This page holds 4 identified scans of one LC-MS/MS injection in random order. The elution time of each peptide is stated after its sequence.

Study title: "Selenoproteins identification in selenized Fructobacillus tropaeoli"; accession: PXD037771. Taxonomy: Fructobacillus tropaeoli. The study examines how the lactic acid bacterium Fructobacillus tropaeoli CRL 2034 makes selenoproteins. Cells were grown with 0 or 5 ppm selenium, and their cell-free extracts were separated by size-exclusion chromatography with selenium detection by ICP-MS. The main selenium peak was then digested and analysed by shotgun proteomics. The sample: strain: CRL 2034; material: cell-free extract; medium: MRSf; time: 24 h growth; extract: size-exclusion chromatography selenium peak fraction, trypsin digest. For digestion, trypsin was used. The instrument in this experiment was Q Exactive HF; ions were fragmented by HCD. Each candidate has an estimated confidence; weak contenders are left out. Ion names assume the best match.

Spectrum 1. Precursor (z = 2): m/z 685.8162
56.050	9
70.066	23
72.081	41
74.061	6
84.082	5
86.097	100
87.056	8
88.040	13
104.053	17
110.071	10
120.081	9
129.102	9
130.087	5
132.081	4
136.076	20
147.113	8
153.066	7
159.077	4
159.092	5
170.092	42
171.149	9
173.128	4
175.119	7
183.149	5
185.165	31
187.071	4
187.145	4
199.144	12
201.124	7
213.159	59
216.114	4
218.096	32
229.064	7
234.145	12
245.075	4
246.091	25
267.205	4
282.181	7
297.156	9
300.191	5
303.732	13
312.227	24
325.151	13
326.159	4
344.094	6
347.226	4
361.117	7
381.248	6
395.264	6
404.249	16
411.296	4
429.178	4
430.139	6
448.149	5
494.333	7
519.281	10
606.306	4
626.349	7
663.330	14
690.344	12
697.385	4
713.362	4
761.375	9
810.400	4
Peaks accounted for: 147.113 y1, 234.145 y2, 347.226 y3, 404.249 y4, 519.281 y5, 606.306 y6, 663.330 y7, 810.400 y8, 246.091 b2, 361.117 b3, 448.149 b4, 129.102 y1-H2O, 130.087 y1-NH3, 229.064 b2-NH3, 344.094 b3-NH3, 430.139 b4-H2O, 87.056 a1, 218.096 a2, 84.082 Imm-K-NH3, 86.097 Imm-L/I, 88.040 Imm-D, 104.053 Imm-M, 120.081 Imm-F
Ranking:
- NMDSLFGSN(+0.98)GISK (firm)
Retention time: 56.9 min

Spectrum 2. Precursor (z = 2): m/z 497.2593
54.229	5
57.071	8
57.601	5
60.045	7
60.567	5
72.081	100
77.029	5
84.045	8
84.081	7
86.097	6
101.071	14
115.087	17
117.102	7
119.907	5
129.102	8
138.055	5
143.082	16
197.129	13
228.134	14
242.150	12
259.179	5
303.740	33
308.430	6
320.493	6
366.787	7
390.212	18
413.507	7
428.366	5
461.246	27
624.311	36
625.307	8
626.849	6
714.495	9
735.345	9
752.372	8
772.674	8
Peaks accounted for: 390.212 y4, 461.246 y5, 624.311 y6, 752.372 y7, 143.082 b2, 242.150 b3, 735.345 y7-NH3, 115.087 a2, 228.134 int(VQ), 72.081 Imm-V, 84.045 Imm-Q-NH3, 101.071 Imm-Q
Ranking:
- AAVQYAGTGR (firm)
Retention time: 30.8 min

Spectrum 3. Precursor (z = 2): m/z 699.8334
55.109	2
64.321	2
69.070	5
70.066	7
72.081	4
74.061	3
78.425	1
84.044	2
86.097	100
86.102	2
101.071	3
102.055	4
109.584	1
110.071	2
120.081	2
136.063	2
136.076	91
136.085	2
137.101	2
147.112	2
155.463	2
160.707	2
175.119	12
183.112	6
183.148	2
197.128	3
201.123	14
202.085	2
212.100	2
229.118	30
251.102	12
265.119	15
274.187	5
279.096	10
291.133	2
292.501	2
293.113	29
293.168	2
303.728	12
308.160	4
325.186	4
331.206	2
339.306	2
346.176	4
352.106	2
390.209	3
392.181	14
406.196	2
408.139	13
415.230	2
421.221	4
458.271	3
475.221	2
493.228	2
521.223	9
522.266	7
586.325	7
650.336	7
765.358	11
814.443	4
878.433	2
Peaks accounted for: 175.119 y1, 274.187 y2, 421.221 y3, 522.266 y4, 650.336 y5, 765.358 y6, 878.433 y7, 229.118 b2, 392.181 b3, 521.223 b4, 458.271 y4-CH4SO, 814.443 y7-CH4SO, 201.123 a2, 493.228 a4, 251.102 int(DY-CO), 265.119 int(YE-CO), 279.096 int(DY), 293.113 int(YE), 406.196 int(YEI), 408.139 int(DYE), 72.081 Imm-V, 74.061 Imm-T, 84.044 Imm-E-H2O, 86.097 Imm-L/I, 101.071 Imm-Q, 102.055 Imm-E, 136.076 Imm-Y
Ranking:
- IDYEIDQTM(+15.99)VR (firm)
Retention time: 46.8 min

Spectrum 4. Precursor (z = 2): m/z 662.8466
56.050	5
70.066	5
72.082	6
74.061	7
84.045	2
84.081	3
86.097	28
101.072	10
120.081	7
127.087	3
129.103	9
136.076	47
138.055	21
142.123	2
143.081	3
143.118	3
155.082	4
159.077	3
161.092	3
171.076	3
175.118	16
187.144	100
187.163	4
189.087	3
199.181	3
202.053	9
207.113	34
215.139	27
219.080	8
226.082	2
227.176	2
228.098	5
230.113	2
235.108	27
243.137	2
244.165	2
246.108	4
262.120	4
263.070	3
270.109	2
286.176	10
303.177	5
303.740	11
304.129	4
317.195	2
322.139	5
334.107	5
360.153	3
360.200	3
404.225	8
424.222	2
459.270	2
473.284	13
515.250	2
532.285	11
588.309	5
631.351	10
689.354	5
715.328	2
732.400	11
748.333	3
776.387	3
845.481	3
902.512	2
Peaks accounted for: 175.118 y1, 317.195 y3, 404.225 y4, 532.285 y5, 631.351 y6, 732.400 y7, 845.481 y8, 902.512 y9, 235.108 b2, 322.139 b3, 515.250 y5-NH3, 304.129 b3-H2O, 207.113 a2, 228.098 int(STG-H2O), 230.113 int(SAA), 246.108 int(STG), 72.082 Imm-V, 74.061 Imm-T, 84.045 Imm-Q-NH3, 86.097 Imm-L/I, 101.072 Imm-Q, 136.076 Imm-Y
Ranking:
- YASTGLTVQSAAR (firm)
Retention time: 40.9 min